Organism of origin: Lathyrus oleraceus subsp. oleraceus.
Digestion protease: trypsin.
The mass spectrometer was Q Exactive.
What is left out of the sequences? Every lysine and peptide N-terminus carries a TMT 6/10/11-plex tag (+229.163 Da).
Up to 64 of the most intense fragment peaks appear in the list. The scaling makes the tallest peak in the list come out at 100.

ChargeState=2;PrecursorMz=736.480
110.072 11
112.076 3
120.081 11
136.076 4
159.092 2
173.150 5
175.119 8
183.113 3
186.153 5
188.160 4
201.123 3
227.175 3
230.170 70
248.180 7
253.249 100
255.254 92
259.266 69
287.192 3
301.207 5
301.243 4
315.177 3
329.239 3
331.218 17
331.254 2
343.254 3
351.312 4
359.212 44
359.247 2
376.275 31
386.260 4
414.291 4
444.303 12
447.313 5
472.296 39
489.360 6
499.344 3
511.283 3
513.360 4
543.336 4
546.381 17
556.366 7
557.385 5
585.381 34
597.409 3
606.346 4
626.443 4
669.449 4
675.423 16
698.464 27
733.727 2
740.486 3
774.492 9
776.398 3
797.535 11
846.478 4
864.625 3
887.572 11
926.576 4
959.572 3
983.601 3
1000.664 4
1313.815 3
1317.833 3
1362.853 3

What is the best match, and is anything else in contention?
  EIILVEGLK (confidence 99%)

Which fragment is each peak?
230.17 intact tag | 331.22 a1 | 359.21 b1 | 359.25 y1-NH3 | 376.28 y1 | 444.30 a2 | 472.30 b2 | 489.36 y2 | 546.38 y3 | 585.38 b3 | 675.42 y4 | 698.46 b4 | 774.49 y5 | 797.54 b5 | 887.57 y6 | 926.58 b6 | 983.60 b7 | 1000.66 y7

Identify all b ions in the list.
b1, b2, b3, b4, b5, b6 and b7.

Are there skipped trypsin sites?
None.